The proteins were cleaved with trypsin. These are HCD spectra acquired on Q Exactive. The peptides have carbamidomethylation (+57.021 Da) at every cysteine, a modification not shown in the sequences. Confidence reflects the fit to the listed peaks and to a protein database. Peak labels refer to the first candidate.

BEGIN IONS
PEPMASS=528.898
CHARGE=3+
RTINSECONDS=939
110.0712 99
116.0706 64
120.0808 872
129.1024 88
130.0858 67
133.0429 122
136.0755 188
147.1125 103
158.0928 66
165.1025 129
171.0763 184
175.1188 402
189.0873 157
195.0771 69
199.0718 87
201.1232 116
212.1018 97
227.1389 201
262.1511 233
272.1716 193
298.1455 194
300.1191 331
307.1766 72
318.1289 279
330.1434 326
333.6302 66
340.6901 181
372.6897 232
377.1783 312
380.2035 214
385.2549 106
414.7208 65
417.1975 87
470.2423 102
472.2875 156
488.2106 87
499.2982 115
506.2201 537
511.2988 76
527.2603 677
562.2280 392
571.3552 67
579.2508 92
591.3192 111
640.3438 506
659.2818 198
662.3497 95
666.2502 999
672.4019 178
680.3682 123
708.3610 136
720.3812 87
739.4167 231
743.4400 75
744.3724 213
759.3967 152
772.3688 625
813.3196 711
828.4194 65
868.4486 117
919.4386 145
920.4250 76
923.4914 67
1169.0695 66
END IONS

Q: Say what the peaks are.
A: 175.1188: y1 +R; 377.1783: y3 +SD; 506.2201: y4 +E; 666.2502: y5 +C; 333.6302: y5^2; 813.3196: y6 +F; 562.2280: b4; 659.2818: b5 +P; 330.1434: b5^2; 772.3688: b6 +L; 919.4386: b7 +F; 158.0928: y1-NH3; 488.2106: y4-H2O; 744.3724: a6; 120.0808: imm. F; 133.0429: imm. C(cam)

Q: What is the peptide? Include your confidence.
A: {"M(ox)EREPLFCESDR": "99%"}

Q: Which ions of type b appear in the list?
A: b4, b5, b6 and b7.

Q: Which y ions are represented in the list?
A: y1, y3, y4, y5 and y6.